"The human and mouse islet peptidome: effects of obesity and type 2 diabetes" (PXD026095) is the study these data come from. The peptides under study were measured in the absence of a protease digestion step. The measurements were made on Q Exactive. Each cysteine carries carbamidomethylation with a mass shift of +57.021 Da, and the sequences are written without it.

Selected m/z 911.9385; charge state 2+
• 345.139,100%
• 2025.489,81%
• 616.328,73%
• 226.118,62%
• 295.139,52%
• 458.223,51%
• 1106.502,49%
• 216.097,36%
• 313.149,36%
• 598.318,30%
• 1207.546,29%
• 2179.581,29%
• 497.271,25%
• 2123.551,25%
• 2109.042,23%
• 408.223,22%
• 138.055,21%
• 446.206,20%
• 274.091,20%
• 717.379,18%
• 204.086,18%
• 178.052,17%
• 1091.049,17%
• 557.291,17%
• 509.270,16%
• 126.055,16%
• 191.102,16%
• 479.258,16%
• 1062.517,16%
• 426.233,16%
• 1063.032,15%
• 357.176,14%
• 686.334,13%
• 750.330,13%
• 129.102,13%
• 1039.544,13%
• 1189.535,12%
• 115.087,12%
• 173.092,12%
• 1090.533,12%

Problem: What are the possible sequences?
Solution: TNEIVEEQYTPQSLAT, near certain, 99%

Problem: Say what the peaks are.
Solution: {"y_2 +AT": 191.102, "y_6": 616.328, "y_7 +T": 717.379, "b_2 +TN": 216.097, "b_3 +E": 345.139, "b_4 +I": 458.223, "b_5 +V": 557.291, "b_6 +E": 686.334, "b_9 +EQY": 1106.502, "b_10 +T": 1207.546, "y_2-H2O": 173.092, "y_6-H2O": 598.318, "b_10-H2O": 1189.535, "PQ internal": 226.118, "PQS-H2O internal": 295.139, "PQS internal": 313.149, "NEI internal": 357.176, "PQSL internal": 426.233, "PQSLA internal": 497.271}

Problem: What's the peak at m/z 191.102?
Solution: You are looking at y_2 at m/z 191.102, which corresponds to the last 2 residues (AT), charge 1+.